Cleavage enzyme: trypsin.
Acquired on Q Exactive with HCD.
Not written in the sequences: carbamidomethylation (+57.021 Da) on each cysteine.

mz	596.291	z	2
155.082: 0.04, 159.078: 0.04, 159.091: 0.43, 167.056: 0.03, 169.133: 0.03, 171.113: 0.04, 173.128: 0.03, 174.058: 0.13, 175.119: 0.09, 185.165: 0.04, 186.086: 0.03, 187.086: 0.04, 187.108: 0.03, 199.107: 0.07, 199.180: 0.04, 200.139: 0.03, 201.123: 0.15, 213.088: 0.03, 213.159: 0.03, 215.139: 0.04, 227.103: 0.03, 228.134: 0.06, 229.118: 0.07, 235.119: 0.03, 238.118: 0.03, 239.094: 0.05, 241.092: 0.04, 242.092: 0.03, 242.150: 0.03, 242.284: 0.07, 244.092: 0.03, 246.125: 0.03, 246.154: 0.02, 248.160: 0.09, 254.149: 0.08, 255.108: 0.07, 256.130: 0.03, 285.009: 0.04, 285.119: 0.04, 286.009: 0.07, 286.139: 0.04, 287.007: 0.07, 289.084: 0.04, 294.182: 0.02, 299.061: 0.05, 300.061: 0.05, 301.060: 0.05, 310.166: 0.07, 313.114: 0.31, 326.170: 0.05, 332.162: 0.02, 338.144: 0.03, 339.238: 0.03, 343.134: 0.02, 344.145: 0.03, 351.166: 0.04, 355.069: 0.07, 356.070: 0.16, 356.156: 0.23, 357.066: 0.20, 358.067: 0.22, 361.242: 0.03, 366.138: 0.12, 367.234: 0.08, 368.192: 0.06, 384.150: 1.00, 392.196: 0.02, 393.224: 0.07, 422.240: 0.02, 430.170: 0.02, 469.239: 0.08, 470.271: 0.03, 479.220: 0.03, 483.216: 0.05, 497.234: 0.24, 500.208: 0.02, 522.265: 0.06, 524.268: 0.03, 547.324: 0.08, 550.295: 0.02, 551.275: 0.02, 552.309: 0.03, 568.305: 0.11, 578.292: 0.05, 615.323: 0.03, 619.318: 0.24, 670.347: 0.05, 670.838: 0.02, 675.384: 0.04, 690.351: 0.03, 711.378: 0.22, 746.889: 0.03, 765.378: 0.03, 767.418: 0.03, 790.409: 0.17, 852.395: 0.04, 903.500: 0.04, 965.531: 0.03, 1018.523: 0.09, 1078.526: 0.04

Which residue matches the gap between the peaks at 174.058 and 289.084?
That is a gap of 115.026, so it matches aspartate (D) (residue mass 115.027).

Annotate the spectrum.
  248.160 y2 +TK
  361.242 y3 +I
  547.324 y4 +W
  675.384 y5 +Q
  790.409 y6 +D
  903.500 y7 +L
  1018.523 y8 +D
  174.058 b1 +(+42.01)-M
  289.084 b2 +D
  159.091 imm(W)

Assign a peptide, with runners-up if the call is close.
(+42.01)-MDLDQWITK
Chance of being right: 0.99

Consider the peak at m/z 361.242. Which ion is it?
Peak m/z 361.242 -> y3: the last 3 residues (ITK), charge 1+.

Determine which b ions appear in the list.
b1 and b2.